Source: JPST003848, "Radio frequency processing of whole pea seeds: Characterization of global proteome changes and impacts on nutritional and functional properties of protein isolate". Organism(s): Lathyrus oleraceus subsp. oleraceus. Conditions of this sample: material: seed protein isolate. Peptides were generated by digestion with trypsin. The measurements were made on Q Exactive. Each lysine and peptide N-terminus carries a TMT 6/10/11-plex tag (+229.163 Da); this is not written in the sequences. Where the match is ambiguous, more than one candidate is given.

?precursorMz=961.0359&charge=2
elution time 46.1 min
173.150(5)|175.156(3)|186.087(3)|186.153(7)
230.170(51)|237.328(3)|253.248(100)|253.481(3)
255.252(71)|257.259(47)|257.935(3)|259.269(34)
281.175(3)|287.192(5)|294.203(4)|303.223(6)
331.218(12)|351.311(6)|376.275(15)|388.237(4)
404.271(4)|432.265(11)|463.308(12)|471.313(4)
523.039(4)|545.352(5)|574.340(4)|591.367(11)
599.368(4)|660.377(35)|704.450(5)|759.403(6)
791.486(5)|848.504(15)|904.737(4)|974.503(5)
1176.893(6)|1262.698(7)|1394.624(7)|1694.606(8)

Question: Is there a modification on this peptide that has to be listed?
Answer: Negative.

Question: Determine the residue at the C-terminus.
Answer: Lysine, i.e. K.

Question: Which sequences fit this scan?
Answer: TTIDGQEVGSIQSK (confidence 99%)

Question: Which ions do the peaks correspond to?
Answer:
376.275 → y1
463.308 → y2
591.367 → y3
704.450 → y4
791.486 → y5
848.504 → y6
331.218 → b1
432.265 → b2
545.352 → b3
660.377 → b4
974.503 → b7
574.340 → y3-NH3
303.223 → a1
404.271 → a2
230.170 → tag ion

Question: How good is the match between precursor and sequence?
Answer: The computed m/z is 961.0358; the error is therefore +0.1 ppm.

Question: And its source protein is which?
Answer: Chalcone isomerase domain-containing protein (KIW84_032202, A0A9D4XV48, Pisum sativum), residues 234 to 247.

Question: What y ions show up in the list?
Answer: y1, y2, y3, y4, y5 and y6.